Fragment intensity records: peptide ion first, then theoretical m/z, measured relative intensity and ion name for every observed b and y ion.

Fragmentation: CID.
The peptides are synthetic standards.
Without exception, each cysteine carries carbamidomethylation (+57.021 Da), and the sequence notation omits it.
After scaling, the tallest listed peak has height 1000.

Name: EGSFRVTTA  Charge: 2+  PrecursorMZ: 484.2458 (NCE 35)
187.0713   53 "b2"
191.1026   1000 "y2"
274.1034   132 "b3"
292.1503   316 "y3"
389.1981   26 "b7++"
391.2187   237 "y4"
419.7245   53 "y8++"
439.7220   790 "b8++"
547.3198   184 "y5"
577.2729   79 "b5"
676.3413   158 "b6"
694.3882   105 "y6"
777.3890   395 "b7"
781.4203   53 "y7"
878.4366   53 "b8"

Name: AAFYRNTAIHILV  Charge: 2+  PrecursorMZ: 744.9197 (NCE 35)
481.3133   60 "y4"
573.2961   930 "b10++"
594.3973   20 "y5"
609.3143   10 "b5"
629.8382   1000 "b11++"
673.8826   10 "y11++"
686.3802   640 "b12++"
895.4421   40 "b8"
1008.5261   310 "b9"
1145.5851   40 "b10"

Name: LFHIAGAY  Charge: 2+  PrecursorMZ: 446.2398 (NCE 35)
182.0812   580 "y1"
253.1183   70 "y2"
310.1397   50 "y3"
355.7029   50 "b7++"
381.1768   70 "y4"
398.2187   60 "b3"
494.2609   30 "y5"
511.3027   80 "b4"
582.3398   140 "b5"
631.3198   40 "y6"
639.3613   100 "b6"
710.3984   1000 "b7"
778.3882   20 "y7"